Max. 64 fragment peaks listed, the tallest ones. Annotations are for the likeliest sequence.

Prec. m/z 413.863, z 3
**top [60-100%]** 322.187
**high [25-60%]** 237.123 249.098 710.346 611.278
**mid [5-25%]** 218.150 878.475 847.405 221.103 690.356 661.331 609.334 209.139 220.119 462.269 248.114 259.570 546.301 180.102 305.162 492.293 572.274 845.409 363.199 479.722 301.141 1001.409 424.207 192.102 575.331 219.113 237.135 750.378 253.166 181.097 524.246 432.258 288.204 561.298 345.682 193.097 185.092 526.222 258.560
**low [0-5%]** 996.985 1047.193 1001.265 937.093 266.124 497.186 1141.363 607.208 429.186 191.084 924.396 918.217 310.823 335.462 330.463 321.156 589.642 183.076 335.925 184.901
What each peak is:
mz,ion
322.19,y2 +FR
219.11,y3++ +D
524.25,y4 +S
611.28,y5 +S
710.35,y6 +V
847.41,y7 +H
424.21,y7++
305.16,y2-NH3
479.72,y8-NH3++
237.12,a2
429.19,int YQH
Best candidate: TYQHVSSDFR (confident, 99%)
Calculated monoisotopic mass: 1238.5680 Da; Explained intensity: 39%; Bond coverage: 6 of 9; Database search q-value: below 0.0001; Precursor neutral mass: 1238.567 Da

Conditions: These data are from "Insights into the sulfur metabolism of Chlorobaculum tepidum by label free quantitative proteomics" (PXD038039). organism=Chlorobaculum tepidum TLS. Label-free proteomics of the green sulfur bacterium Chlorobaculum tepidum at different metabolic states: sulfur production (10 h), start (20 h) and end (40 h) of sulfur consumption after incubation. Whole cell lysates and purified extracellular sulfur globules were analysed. The sample: material: whole cell lysate; time: 20 hours post incubation. Cleaved with trypsin. Fragmentation was done with HCD.